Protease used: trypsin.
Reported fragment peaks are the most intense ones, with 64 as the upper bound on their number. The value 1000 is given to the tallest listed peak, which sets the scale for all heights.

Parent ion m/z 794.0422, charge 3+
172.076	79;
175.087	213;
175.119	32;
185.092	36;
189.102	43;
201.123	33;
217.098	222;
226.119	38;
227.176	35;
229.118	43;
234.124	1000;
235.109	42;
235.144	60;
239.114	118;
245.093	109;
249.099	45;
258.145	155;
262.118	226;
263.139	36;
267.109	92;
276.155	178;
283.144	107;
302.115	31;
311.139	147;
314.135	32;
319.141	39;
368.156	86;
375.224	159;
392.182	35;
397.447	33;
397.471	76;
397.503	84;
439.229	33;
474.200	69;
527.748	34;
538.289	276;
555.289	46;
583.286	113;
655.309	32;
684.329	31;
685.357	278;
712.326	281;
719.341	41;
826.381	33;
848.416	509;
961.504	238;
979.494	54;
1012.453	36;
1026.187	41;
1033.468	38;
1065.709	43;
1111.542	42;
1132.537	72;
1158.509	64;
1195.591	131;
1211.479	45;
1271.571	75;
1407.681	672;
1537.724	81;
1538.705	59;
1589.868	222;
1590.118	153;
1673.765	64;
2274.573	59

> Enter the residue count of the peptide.
Residues: 20.

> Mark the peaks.
internal-SI: 201.12
internal-SF-H2O: 217.10
internal-VE: 229.12
a2: 234.12
internal-SF: 235.11
internal-YV-CO: 235.14
internal-TH: 239.11
b2-NH3: 245.09
internal-HE-H2O: 249.10
y2-H2O: 258.15
b2: 262.12
internal-YV: 263.14
internal-HE: 267.11
y2: 276.16
internal-YF-CO: 283.14
b3-NH3: 302.12
internal-YF: 311.14
b3: 319.14
internal-THE: 368.16
y3: 375.22
internal-YVE: 392.18
internal-SITH: 439.23
internal-YFY: 474.20
y4: 538.29
y5: 685.36
b8-H2O: 826.38
y6: 848.42
y7: 961.50
y9: 1195.59
y11: 1407.68

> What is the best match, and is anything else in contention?
NFGSSITHEPDSFIYFYVEK [0.99]